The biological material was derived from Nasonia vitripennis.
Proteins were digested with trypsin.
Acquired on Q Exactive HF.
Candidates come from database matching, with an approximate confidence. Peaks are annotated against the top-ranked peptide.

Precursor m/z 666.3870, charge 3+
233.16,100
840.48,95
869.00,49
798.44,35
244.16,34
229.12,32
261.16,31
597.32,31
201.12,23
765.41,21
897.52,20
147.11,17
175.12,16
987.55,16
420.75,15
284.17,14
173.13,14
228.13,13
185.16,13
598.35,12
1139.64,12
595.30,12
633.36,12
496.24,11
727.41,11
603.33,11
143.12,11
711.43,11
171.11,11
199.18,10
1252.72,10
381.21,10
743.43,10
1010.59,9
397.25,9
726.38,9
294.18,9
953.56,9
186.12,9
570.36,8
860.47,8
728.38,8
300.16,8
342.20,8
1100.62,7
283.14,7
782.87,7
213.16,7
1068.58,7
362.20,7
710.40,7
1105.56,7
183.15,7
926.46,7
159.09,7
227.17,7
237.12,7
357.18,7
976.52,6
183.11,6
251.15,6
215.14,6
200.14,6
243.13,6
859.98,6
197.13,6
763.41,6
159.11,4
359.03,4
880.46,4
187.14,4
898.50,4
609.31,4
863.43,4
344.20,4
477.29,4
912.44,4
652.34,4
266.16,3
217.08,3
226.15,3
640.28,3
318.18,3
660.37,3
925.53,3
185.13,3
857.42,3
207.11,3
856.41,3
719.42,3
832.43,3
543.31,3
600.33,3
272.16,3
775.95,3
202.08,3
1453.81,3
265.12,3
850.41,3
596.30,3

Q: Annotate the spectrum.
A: 147.11 (y1 +K), 284.17 (y2 +H), 397.25 (y3 +L), 711.43 (y6 +NSI), 798.44 (y7 +S), 897.52 (y8 +V), 1010.59 (y9 +I), 1139.64 (y10 +E), 1252.72 (y11 +L), 719.42 (y13^2 +GK), 840.48 (y15^2 +EL), 869.00 (y16^2 +G), 925.53 (y17^2 +I), 261.16 (b2 +FI), 318.18 (b3 +G), 987.55 (b9), 1100.62 (b10 +I), 266.16 (y2-18), 859.98 (y16-18^2), 727.41 (b7-18), 420.75 (b8-18^2), 233.16 (a2), 143.12 (int IG-28), 171.11 (int IG), 173.13 (int SI-28), 183.11 (int SI-18), 185.16 (int IV-28), 186.12 (int GK), 199.18 (int IL-28), 201.12 (int SI), 202.08 (int SN), 213.16 (int IV), 215.14 (int EL-28), 227.17 (int IL), 243.13 (int EL), 251.15 (int LH), 300.16 (int IGE), 342.20 (int EIV), 357.18 (int GELG)

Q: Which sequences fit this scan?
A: FIGELGKLEIVSNSILHK (confidence 99%)

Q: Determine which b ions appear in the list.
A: b2, b3, b9 and b10.

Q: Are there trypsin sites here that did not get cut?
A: Yes, 1; the enzyme did not cut after K7.

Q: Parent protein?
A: Eukaryotic translation initiation factor 4 gamma 2 (A0A7M7LQN9), residues 195 to 212; the same sequence is also encoded elsewhere (other genes: 1).

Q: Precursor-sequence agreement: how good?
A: The computed m/z is 666.3858; the error is therefore +1.7 ppm.